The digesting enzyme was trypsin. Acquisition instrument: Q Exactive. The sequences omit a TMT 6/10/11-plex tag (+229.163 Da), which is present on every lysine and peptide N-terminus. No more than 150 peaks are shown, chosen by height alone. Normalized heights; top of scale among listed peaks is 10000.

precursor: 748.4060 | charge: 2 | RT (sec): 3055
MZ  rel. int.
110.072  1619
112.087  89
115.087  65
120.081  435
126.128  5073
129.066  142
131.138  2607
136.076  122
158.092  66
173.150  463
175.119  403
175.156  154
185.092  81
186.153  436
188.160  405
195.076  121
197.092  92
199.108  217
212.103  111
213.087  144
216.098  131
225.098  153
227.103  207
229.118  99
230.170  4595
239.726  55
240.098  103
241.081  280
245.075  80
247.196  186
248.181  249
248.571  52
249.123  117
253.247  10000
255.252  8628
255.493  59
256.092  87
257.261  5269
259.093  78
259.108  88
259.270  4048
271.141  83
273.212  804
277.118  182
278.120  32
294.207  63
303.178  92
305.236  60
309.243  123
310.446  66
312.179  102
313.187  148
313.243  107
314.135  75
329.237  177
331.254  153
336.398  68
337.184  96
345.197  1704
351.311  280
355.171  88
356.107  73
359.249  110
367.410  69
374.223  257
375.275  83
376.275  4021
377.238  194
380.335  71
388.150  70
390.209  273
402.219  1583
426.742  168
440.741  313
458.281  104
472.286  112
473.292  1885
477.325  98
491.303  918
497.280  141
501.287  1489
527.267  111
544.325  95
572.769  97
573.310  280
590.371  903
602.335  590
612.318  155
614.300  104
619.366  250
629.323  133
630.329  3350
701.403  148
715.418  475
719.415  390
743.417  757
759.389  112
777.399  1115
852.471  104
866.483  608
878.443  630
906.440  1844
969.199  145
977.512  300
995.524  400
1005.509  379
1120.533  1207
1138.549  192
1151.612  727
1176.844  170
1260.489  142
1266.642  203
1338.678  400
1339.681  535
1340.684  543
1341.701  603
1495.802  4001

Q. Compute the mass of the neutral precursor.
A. From (m/z − 1.00728) × 2 we get 1494.797 Da.

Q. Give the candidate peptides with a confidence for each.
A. DGVEFEVDK
Confidence: almost certain

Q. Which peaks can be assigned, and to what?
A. 376.275 [y1 +K] | 491.303 [y2 +D] | 590.371 [y3 +V] | 719.415 [y4 +E] | 866.483 [y5 +F] | 995.524 [y6 +E] | 1151.612 [y8 +GV] | 345.197 [b1 +D] | 402.219 [b2 +G] | 501.287 [b3 +V] | 630.329 [b4 +E] | 777.399 [b5 +F] | 906.440 [b6 +E] | 1005.509 [b7 +V] | 1120.533 [b8 +D] | 359.249 [y1-NH3] | 701.403 [y4-H2O] | 977.512 [y6-H2O] | 612.318 [b4-H2O] | 759.389 [b5-H2O] | 374.223 [a2] | 473.292 [a3] | 602.335 [a4] | 878.443 [a6] | 1495.802 [prec] | 120.081 [immonium F] | 230.170 [tag ion] | 126.128 [reporter ion] | 131.138 [reporter ion]

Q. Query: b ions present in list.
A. b1, b2, b3, b4, b5, b6, b7 and b8.

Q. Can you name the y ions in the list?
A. y1, y2, y3, y4, y5, y6 and y8.

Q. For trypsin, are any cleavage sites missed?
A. None.

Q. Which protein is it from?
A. Uncharacterized protein (KIW84_043309, A0A9D4XH58, Pisum sativum), residues 26 to 34.